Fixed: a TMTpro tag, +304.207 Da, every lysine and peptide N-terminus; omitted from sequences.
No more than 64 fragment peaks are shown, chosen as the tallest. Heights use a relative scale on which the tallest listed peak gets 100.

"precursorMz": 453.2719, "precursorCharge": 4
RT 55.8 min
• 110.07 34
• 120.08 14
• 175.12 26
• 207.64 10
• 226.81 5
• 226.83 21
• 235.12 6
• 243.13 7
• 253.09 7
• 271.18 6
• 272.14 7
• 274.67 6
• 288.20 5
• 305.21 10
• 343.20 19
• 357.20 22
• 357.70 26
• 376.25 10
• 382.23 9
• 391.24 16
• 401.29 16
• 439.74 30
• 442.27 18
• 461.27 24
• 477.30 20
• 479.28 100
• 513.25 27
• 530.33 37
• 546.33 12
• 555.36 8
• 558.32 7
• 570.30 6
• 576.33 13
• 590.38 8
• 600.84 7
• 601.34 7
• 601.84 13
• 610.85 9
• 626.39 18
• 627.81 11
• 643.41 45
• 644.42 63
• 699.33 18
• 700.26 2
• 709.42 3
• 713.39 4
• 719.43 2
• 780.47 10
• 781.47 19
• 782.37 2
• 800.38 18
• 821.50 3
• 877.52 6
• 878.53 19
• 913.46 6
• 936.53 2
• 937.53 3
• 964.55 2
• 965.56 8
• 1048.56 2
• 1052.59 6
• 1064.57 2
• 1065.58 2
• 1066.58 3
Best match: ATLEDLGQAKR
Match confidence: probable
Modifications: only the fixed ones
Precursor mass error: -1.1 ppm
Measured neutral mass: 1809.058 Da
Peak labels: 175.12 -> y1, 226.83 -> y3(3+), 305.21 -> whole tag, 376.25 -> b1, 477.30 -> b2, 546.33 -> y7(2+), 590.38 -> b3, 601.84 -> y8-18(2+), 610.85 -> y8(2+), 719.43 -> b4
Apparently also in the isolation window: HIAHDFNDPLTWSHNR [z=5] - 513.25 -> y4, 555.36 -> b2, 626.39 -> b3, 699.33 -> y5, 800.38 -> y6, 913.46 -> y7

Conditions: The digest was prepared with trypsin. Which instrument? Orbitrap Fusion Lumos.